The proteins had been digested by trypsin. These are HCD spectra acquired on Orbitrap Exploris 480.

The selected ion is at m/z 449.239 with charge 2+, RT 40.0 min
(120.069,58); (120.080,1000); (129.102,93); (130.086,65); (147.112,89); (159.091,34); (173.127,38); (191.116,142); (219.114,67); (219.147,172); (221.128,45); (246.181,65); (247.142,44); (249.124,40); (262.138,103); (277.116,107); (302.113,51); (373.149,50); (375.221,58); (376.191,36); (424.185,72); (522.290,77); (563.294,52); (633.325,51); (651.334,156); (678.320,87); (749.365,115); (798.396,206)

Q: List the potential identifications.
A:
* VFEFIDK | 0.99

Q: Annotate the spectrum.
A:
120.080  F immonium
798.396  y6
219.147  a2
651.334  y5
277.116  int(FE)
262.138  y2
129.102  y1-H2O
147.112  y1
522.290  y4
424.185  int(FEF)
130.086  y1-NH3
375.221  y3
633.325  y5-H2O
247.142  b2
249.124  int(FE-CO)
376.191  b3

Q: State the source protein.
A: Dual specificity protein phosphatase 19 (CELE_Y54F10BM.13, Q95XK5), residues 149 to 155.